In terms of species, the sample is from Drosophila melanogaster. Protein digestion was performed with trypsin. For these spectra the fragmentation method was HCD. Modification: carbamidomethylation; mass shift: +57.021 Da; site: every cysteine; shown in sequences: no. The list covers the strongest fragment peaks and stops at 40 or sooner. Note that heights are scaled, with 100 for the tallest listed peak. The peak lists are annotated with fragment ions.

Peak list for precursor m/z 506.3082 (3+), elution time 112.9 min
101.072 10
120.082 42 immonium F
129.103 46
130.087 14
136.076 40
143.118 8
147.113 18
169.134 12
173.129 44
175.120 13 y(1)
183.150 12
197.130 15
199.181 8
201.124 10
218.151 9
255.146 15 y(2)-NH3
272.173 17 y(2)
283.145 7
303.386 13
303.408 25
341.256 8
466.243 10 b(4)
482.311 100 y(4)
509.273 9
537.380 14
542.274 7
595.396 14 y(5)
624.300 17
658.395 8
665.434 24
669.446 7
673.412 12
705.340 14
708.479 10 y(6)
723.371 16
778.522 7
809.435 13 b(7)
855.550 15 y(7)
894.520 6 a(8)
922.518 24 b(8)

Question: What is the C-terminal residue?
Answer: Arginine, R.

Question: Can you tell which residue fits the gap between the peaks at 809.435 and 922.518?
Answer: The two peaks differ by 113.083; this matches leucine or isoleucine (L/I), residue mass 113.084.

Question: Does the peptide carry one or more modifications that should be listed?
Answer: No modifications to list.

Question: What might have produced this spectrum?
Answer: AKEHPVFLLPLPR
Estimated probability: 99%
Runners-up: none in contention

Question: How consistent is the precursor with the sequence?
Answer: m/z (calc) = 506.3048; error = +6.7 ppm.

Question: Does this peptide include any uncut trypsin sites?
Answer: 1: after K2.

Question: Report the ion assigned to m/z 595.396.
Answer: Identity of m/z 595.396: y(5) - the last 5 residues (LPLPR), charge 1+.

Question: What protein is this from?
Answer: RE28913p (anon2A5, Q9VES8), residues 154 to 166; number of other genes with the same peptide: 1.